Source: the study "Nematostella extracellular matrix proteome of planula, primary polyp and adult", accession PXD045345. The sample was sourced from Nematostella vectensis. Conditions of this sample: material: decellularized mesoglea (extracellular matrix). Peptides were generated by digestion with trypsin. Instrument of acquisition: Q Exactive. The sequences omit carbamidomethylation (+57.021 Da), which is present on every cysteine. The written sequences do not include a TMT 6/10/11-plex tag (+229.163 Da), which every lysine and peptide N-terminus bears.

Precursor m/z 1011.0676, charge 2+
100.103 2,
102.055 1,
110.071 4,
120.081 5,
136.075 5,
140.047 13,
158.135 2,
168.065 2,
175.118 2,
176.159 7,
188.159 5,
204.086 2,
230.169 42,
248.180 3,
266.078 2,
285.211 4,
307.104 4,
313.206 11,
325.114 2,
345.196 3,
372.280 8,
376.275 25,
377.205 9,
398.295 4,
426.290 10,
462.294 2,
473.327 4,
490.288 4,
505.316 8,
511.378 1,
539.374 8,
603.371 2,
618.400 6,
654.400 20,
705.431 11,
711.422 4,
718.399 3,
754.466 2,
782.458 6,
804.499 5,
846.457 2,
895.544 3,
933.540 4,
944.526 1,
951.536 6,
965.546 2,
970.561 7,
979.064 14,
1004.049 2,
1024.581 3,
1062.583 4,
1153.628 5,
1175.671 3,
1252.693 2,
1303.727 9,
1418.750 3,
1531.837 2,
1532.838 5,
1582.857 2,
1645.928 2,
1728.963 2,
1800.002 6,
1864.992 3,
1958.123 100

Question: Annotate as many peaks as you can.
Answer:
| m/z | ion |
|---|---|
| 102.06 | Imm-E |
| 230.17 | intact tag |
| 376.28 | y1 |
| 377.21 | b1 |
| 426.29 | b2-CH4SO |
| 462.29 | a2 |
| 490.29 | b2 |
| 505.32 | y2 |
| 539.37 | b3-CH4SO |
| 603.37 | b3 |
| 618.40 | y3 |
| 654.40 | b4-CH4SO |
| 705.43 | y4 |
| 711.42 | b5-CH4SO |
| 718.40 | b4 |
| 782.46 | b6-CH4SO |
| 804.50 | y5 |
| 846.46 | b6 |
| 895.54 | b7-CH4SO |
| 933.54 | y6 |
| 979.06 | precursor-CH4SO^2+ |
| 1024.58 | b8-CH4SO |
| 1062.58 | y7 |
| 1153.63 | b9-CH4SO |
| 1175.67 | y8 |
| 1252.69 | b10-CH4SO |
| 1303.73 | y10 |
| 1418.75 | y11 |
| 1531.84 | y12 |

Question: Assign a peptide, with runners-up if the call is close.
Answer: M[Oxidation]IIDGALEEVSLEK, secure

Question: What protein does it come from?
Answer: VWFA domain-containing protein (NEMVEDRAFT_v1g98739, A7RZA7), residues 204 to 217.

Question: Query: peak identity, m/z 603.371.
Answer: The annotation at m/z 603.371 is b3, which stands for the first 3 residues (MII), charge 1+.